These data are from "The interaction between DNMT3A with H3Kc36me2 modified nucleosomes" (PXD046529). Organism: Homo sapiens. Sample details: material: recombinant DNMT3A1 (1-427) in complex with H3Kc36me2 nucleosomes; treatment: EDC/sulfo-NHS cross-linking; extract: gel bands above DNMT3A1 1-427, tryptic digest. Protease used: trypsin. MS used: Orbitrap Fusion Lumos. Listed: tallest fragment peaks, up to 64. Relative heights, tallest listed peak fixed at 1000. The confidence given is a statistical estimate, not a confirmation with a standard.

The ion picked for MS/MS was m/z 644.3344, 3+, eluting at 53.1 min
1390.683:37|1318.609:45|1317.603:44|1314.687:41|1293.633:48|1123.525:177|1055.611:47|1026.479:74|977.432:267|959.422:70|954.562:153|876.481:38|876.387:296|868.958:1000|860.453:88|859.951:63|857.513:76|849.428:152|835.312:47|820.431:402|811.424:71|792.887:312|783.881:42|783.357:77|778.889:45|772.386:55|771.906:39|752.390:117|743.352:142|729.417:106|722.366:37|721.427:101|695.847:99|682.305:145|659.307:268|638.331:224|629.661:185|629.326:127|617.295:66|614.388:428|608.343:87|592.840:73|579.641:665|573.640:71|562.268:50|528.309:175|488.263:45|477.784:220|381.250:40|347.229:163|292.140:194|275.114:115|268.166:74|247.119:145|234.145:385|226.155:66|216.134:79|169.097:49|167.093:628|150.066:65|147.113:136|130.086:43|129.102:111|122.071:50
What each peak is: {"y1 +K": 147.113, "y2 +S": 234.145, "y3 +I": 347.229, "y6 +PAV": 614.388, "y7 +D": 729.417, "y8 +K": 857.513, "y9 +P": 954.562, "y9^2": 477.784, "y10 +T": 1055.611, "y10^2": 528.309, "y13 +SGD": 1314.687, "y14^2 +E": 722.366, "y15^2 +V": 771.906, "y16^2 +P": 820.431, "y17^2 +P": 868.958, "y17^3": 579.641, "b2 +H(cam)P": 292.140, "b4 +PV": 488.263, "b8": 876.387, "b9 +T": 977.432, "b12 +PKD": 1317.603, "b12^2": 659.307, "b14^2 +PA": 743.352, "b15^2 +V": 792.887, "b16^2 +I": 849.428, "y1-18": 129.102, "y1-17": 130.086, "y2-18": 216.134, "y16-18^2": 811.424, "y17-18^2": 859.951, "b9-18": 959.422, "b15-18^2": 783.881, "a1": 167.093, "precursor-18^3": 638.331, "int(PA)": 169.097, "int(PK)": 226.155, "int(PAV)": 268.166, "int(PAVI)": 381.250, "int(PKDPAV)": 608.343, "y17-18^2 13C": 860.453, "b12 13C": 1318.609}
Likeliest peptide: H(cam)PPVESGDTPKDPAVISK [0.85]
Modifications: carbamidomethylation on H1
Calculated monoisotopic mass: 1929.9796 Da
Share of listed intensity explained: 79%
Source protein: DNA (cytosine-5)-methyltransferase 3A (DNMT3A, Q9Y6K1)
Neutral mass: 1929.981 Da